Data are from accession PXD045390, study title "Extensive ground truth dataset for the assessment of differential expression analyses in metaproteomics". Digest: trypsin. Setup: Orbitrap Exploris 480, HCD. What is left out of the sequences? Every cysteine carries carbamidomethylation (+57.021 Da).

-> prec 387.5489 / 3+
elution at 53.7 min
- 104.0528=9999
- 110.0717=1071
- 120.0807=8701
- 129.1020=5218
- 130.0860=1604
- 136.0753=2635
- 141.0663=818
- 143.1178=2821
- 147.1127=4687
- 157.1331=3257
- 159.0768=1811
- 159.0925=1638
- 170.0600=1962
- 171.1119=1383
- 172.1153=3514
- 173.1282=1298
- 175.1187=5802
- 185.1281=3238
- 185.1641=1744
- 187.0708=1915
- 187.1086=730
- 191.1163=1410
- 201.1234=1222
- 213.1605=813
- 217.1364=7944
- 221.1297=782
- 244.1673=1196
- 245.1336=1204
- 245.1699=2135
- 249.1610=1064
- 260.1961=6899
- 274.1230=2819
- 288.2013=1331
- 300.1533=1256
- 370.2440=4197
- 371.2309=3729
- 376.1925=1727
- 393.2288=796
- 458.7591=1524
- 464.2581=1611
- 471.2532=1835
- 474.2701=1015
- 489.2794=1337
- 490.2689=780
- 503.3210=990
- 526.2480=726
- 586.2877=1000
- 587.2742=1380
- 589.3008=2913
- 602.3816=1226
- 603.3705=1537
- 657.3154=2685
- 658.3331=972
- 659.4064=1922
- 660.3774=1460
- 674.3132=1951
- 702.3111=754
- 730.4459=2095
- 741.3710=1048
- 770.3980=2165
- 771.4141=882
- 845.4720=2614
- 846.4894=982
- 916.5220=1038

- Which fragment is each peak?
  147.1127 [y1], 260.1961 [y2], 503.3210 [y4], 602.3816 [y5], 659.4064 [y6], 730.4459 [y7], 845.4720 [y8], 916.5220 [y9], 458.7591 [y9^2], 245.1336 [b2], 658.3331 [b7], 129.1020 [y1-18], 130.0860 [y1-17], 217.1364 [a2], 300.1533 [int(LAD)], 104.0528 [imm. M]

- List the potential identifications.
  MLADAGVKDLK (99%)

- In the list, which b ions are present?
  b2 and b7.

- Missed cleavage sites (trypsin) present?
  Total missed: 1 (after K8).